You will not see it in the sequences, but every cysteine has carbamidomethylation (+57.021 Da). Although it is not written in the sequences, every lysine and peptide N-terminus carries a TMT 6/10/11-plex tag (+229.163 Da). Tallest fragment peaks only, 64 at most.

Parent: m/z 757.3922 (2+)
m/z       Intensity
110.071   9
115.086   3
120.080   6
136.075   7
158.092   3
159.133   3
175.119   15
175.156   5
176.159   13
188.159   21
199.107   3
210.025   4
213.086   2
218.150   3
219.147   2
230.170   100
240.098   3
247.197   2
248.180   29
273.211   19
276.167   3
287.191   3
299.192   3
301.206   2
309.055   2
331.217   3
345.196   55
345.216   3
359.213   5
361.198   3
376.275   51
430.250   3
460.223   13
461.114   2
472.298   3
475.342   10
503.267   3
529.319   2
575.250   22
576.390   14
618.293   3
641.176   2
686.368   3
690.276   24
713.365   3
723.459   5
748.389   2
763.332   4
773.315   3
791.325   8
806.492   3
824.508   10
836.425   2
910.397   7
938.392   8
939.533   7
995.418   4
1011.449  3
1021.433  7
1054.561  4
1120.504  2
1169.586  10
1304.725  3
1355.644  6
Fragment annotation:
| m/z | ion |
|---|---|
| 376.275 | y_1+ |
| 475.342 | y_2+ |
| 576.390 | y_3+ |
| 723.459 | y_4+ |
| 824.508 | y_5+ |
| 939.533 | y_6+ |
| 1054.561 | y_7+ |
| 1169.586 | y_8+ |
| 345.196 | b_1+ |
| 460.223 | b_2+ |
| 575.250 | b_3+ |
| 690.276 | b_4+ |
| 791.325 | b_5+ |
| 938.392 | b_6+ |
| 806.492 | y_5-H2O+ |
| 773.315 | b_5-H2O+ |
| 1021.433 | b_7-H2O+ |
| 1120.504 | b_8-H2O+ |
| 763.332 | a_5+ |
| 910.397 | a_6+ |
| 748.389 | precursor-H2O++ |
| 120.080 | imm. F |
| 230.170 | intact tag |
Ranking:
#1 N[+0.9840]DN[+0.9840]DTFTVK (almost certain, 99%)
Mods: deamidation on N1 and deamidation on N3
Chemical formula: C60[13C]8H106N12[15N]2O24
Calculated monoisotopic mass: 1512.7713 Da
Explained intensity: 63%
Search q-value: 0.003

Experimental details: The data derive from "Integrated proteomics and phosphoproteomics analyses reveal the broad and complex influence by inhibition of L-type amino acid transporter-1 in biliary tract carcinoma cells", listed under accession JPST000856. The analysed material came from Homo sapiens. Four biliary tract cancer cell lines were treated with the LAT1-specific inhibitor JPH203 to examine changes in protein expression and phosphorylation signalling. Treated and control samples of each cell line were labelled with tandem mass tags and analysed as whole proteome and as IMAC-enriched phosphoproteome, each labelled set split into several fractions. Conditions of this sample: strain: KKU-213; material: biliary tract cancer cells; extract: whole proteome. Cleavage enzyme: trypsin. Source instrument: Q Exactive.